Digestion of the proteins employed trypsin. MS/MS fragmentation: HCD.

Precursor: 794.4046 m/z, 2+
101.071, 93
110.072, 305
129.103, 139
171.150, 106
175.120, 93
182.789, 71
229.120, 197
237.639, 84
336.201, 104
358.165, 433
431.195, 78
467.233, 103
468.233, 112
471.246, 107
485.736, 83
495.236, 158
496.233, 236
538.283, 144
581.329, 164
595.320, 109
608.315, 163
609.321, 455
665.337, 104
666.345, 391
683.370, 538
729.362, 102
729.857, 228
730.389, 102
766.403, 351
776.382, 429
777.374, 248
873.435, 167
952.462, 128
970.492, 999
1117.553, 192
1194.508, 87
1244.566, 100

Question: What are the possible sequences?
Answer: IDELFPPNEEKEK (prob. 99%)

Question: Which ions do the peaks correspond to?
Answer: 129.103 (y1-18), 229.120 (b2), 358.165 (b3), 471.246 (b4), 485.736 (y8^2+), 776.382 (y6), 873.435 (y7), 952.462 (y8-18), 970.492 (y8), 1117.553 (y9)